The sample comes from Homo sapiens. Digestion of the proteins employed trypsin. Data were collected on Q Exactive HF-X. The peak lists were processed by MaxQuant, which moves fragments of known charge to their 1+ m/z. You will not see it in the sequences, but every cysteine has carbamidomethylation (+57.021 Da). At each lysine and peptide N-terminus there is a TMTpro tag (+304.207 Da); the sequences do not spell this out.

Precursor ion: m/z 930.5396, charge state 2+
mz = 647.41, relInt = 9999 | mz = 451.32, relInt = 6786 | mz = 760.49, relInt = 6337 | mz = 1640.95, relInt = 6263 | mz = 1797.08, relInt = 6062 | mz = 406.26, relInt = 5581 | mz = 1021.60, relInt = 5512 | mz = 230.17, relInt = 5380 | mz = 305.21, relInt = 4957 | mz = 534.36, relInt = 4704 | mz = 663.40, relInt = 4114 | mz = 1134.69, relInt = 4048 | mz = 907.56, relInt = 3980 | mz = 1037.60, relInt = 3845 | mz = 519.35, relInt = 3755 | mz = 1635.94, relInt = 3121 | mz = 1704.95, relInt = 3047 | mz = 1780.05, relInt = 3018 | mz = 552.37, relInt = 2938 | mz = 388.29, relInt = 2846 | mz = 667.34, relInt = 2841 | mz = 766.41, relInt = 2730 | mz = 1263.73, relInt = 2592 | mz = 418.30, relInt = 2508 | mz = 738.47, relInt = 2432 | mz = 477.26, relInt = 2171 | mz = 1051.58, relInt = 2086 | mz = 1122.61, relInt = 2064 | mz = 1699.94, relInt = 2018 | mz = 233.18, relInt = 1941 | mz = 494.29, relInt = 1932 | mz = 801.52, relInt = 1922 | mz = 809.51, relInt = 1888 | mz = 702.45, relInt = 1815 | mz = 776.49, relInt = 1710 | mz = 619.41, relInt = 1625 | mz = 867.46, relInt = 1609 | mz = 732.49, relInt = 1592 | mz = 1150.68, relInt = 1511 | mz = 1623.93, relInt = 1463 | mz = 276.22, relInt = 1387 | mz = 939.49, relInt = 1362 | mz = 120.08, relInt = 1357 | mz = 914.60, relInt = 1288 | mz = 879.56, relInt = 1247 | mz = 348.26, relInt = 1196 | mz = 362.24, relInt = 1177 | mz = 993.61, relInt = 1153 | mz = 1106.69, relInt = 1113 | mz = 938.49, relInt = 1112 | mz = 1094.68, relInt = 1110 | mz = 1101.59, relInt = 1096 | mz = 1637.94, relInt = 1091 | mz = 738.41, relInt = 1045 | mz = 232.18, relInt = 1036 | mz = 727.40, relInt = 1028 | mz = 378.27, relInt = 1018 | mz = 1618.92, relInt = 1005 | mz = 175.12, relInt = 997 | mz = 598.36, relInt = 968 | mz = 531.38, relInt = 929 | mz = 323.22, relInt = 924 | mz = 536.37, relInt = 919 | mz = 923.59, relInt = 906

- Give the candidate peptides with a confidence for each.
  GDW(kyn)VTALASVTK, probability 90%

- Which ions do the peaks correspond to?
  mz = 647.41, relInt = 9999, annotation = unassigned | mz = 451.32, relInt = 6786, annotation = y(1) | mz = 760.49, relInt = 6337, annotation = unassigned | mz = 1640.95, relInt = 6263, annotation = unassigned | mz = 1797.08, relInt = 6062, annotation = unassigned | mz = 406.26, relInt = 5581, annotation = unassigned | mz = 1021.60, relInt = 5512, annotation = unassigned | mz = 230.17, relInt = 5380, annotation = unassigned | mz = 305.21, relInt = 4957, annotation = cleaved tag | mz = 534.36, relInt = 4704, annotation = y(2)-H2O | mz = 663.40, relInt = 4114, annotation = unassigned | mz = 1134.69, relInt = 4048, annotation = unassigned | mz = 907.56, relInt = 3980, annotation = unassigned | mz = 1037.60, relInt = 3845, annotation = unassigned | mz = 519.35, relInt = 3755, annotation = unassigned | mz = 1635.94, relInt = 3121, annotation = unassigned | mz = 1704.95, relInt = 3047, annotation = unassigned | mz = 1780.05, relInt = 3018, annotation = unassigned | mz = 552.37, relInt = 2938, annotation = y(2) | mz = 388.29, relInt = 2846, annotation = unassigned | mz = 667.34, relInt = 2841, annotation = b(3) | mz = 766.41, relInt = 2730, annotation = b(4) | mz = 1263.73, relInt = 2592, annotation = unassigned | mz = 418.30, relInt = 2508, annotation = unassigned | mz = 738.47, relInt = 2432, annotation = y(4) | mz = 477.26, relInt = 2171, annotation = b(2) | mz = 1051.58, relInt = 2086, annotation = b(7) | mz = 1122.61, relInt = 2064, annotation = b(8) | mz = 1699.94, relInt = 2018, annotation = unassigned | mz = 233.18, relInt = 1941, annotation = unassigned | mz = 494.29, relInt = 1932, annotation = unassigned | mz = 801.52, relInt = 1922, annotation = unassigned | mz = 809.51, relInt = 1888, annotation = y(5) | mz = 702.45, relInt = 1815, annotation = unassigned | mz = 776.49, relInt = 1710, annotation = unassigned | mz = 619.41, relInt = 1625, annotation = unassigned | mz = 867.46, relInt = 1609, annotation = b(5) | mz = 732.49, relInt = 1592, annotation = unassigned | mz = 1150.68, relInt = 1511, annotation = unassigned | mz = 1623.93, relInt = 1463, annotation = unassigned | mz = 276.22, relInt = 1387, annotation = unassigned | mz = 939.49, relInt = 1362, annotation = unassigned | mz = 120.08, relInt = 1357, annotation = unassigned | mz = 914.60, relInt = 1288, annotation = unassigned | mz = 879.56, relInt = 1247, annotation = unassigned | mz = 348.26, relInt = 1196, annotation = unassigned | mz = 362.24, relInt = 1177, annotation = b(1) | mz = 993.61, relInt = 1153, annotation = unassigned | mz = 1106.69, relInt = 1113, annotation = unassigned | mz = 938.49, relInt = 1112, annotation = b(6) | mz = 1094.68, relInt = 1110, annotation = y(8) | mz = 1101.59, relInt = 1096, annotation = unassigned | mz = 1637.94, relInt = 1091, annotation = unassigned | mz = 738.41, relInt = 1045, annotation = a(4) | mz = 232.18, relInt = 1036, annotation = unassigned | mz = 727.40, relInt = 1028, annotation = unassigned | mz = 378.27, relInt = 1018, annotation = unassigned | mz = 1618.92, relInt = 1005, annotation = unassigned | mz = 175.12, relInt = 997, annotation = unassigned | mz = 598.36, relInt = 968, annotation = unassigned | mz = 531.38, relInt = 929, annotation = unassigned | mz = 323.22, relInt = 924, annotation = unassigned | mz = 536.37, relInt = 919, annotation = unassigned | mz = 923.59, relInt = 906, annotation = unassigned

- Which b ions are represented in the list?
  b1, b2, b3, b4, b5, b6, b7 and b8.

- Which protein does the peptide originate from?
  Titin (TTN, Q8WZ42), residues 19964 to 19975.

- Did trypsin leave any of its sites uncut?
  Count: 0.

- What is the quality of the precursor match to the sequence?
  Against the calculated m/z of 930.5398, the error is -0.2 ppm.